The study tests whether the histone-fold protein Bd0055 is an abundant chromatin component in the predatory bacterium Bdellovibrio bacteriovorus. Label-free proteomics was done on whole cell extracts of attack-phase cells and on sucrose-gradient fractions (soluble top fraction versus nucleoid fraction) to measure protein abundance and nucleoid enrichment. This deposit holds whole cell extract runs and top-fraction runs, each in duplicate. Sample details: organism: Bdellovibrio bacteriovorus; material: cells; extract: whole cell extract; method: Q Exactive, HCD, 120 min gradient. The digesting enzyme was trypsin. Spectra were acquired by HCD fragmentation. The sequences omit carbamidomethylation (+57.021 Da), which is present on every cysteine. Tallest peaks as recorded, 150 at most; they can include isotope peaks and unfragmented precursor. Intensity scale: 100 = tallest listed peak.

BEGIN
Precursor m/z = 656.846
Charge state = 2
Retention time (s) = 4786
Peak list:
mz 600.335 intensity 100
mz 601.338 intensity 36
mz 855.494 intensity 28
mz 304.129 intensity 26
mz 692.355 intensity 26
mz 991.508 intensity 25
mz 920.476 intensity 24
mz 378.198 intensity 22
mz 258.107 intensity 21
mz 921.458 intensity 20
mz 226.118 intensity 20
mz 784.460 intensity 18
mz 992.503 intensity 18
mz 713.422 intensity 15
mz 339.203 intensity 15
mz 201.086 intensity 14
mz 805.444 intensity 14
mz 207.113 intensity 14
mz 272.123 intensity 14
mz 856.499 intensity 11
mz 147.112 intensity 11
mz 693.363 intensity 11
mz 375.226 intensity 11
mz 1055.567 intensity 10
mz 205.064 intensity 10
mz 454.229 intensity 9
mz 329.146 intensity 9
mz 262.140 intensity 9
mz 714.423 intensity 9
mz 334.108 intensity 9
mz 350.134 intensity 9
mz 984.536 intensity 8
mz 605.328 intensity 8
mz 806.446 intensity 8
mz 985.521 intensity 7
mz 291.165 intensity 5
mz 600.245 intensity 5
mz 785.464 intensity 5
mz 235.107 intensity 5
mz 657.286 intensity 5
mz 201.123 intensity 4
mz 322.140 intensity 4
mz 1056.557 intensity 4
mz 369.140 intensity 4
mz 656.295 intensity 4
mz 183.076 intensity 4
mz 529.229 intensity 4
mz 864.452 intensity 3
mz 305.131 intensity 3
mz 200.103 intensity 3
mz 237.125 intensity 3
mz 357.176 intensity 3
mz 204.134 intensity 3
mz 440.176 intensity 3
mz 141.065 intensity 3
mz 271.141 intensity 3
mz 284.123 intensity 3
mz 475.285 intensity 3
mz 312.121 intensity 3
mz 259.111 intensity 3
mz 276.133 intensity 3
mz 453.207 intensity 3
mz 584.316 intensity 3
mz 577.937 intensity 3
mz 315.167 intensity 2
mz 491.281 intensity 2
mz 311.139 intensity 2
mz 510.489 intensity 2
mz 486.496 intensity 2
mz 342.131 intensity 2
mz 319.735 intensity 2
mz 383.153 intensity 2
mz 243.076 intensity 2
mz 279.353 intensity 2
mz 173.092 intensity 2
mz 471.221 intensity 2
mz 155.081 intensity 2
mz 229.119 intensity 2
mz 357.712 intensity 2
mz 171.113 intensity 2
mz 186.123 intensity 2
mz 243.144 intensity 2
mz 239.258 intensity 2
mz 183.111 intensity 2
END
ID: GAEAEAAIPQIDK [probable, 90%]
Modified residues: none
Elemental formula: C56H93N15O21
Theoretical neutral mass: 1311.6670 Da
Matched intensity: 46%
Backbone bonds with an ion: 9 of 12
Protein: DUF3750 domain-containing protein (B9G79_14680, A0A1Z3NB75)
Measured neutral mass: 1311.677 Da
Stretches of unproven order: G1-E3, P9-Q10
Ions assigned:
147.112: y1
262.140: y2
375.226: y3
600.335: y5
713.422: y6
784.460: y7
855.494: y8
984.536: y9
1055.567: y10
258.107: b3
329.146: b4
529.229: b6
311.139: b4-H2O
440.176: b5-H2O
272.123: int AEA
339.203: int IPQ
357.176: int QID
454.229: int PQID
259.111: b3 iso1
601.338: y5 iso1
714.423: y6 iso1
785.464: y7 iso1
856.499: y8 iso1